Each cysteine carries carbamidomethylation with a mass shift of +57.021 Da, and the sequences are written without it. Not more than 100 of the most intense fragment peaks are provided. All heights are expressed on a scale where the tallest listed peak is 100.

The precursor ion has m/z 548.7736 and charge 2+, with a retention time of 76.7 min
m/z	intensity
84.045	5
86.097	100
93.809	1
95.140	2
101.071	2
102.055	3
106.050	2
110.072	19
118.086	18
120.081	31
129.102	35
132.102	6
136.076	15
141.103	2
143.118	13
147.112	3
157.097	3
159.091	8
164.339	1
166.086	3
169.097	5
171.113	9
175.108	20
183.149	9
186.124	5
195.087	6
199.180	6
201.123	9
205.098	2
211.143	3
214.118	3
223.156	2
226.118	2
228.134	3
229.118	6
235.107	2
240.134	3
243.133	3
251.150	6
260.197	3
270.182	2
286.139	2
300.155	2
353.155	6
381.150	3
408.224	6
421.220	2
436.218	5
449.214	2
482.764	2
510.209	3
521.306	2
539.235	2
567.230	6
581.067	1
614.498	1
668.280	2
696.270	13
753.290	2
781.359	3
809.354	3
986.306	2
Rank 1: GEGHWEILGV (very strong, 99%)
Monoisotopic mass: 1095.5349 Da; Matched intensity: 56%; Observed mass: 1095.533 Da; Residues the ladder does not order: G1-H4
Ion assignments: L/I immonium (86.097), y2 (175.108), H immonium (110.072), y1 (118.086), b6 (696.270), internal LG-28 (143.118), internal LG (171.113), W immonium (159.091), b5 (567.230), a4 (353.155), internal GH (195.087), E-18 immonium (84.045), internal EGHW (510.209), E immonium (102.055), b7 (809.354), b4 (381.150), internal EI (243.133), y2-18 (157.097), a7 (781.359), a5 (539.235), y3-18 (270.182), a6 (668.280)

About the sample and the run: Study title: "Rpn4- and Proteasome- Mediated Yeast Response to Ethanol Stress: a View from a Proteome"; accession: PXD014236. Sample species: Saccharomyces cerevisiae. Baker's yeast strains (wild type, RPN4 deletion, and reduced-proteasome PRE1 promoter mutant) were exposed briefly to ethanol. The proteomes were compared to see how the ubiquitin-proteasome system and Rpn4 shape the ethanol stress response. Conditions of this sample: medium: YPD. Peptides were generated by digestion with trypsin. The spectra were recorded on Q Exactive HF.